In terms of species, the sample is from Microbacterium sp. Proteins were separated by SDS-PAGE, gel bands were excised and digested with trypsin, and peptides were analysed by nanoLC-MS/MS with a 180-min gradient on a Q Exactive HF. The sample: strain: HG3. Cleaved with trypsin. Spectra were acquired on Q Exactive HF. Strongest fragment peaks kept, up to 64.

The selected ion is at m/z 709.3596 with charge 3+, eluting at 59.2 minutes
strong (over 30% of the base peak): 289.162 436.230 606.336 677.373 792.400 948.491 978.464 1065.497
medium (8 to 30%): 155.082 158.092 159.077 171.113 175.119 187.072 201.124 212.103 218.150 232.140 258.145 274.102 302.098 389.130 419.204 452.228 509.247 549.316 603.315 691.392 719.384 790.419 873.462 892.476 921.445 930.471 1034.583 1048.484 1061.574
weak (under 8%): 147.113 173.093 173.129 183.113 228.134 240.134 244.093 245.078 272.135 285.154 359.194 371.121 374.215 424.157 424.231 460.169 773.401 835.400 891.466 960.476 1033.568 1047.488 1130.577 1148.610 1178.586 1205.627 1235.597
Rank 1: INSHGPIATGLSGEDAGLFGGR
Match confidence: high
Other contenders: none
Modifications: none | Precursor error: +0.8 ppm | Bond coverage: 18 of 21 | Protein match: Acetylglutamate kinase (argB, A0ACD4B9X3) | Residues: 120-141 | Observed mass: 2125.057 Da
Fragment annotation: 606.336 y6; 1065.497 y11; 677.373 y7; 978.464 y10; 436.230 y4; 792.400 y8; 948.491 b10; 289.162 y3; 719.384 b7; 790.419 b8; 921.445 y9; 1061.574 b11; 549.316 y5; 187.072 internal GE; 175.119 y1; 159.077 internal TG; 509.247 b5; 201.124 internal LS; 389.130 internal SGED; 274.102 internal SGE; 930.471 b10-H2O; 691.392 a7; 171.113 internal GL; 452.228 b4; 302.098 internal GED; 419.204 y4-NH3; 232.140 y2; 258.145 internal GLS; 155.082 internal GP; 873.462 b9-H2O; 158.092 y1-NH3; 892.476 b9 iso1; 603.315 b13^2; 891.466 b9; 1205.627 b13; 173.093 internal AT; 240.134 internal GLS-H2O; 245.078 internal ED; 1235.597 y13; 228.134 b2; 1047.488 y11-H2O; 424.231 a4; 272.135 y3-NH3; 183.113 internal LS-H2O; 173.129 internal LS-CO; 1148.610 b12; 244.093 internal DAG; 359.194 internal TGLS; 1178.586 y12; 773.401 b8-NH3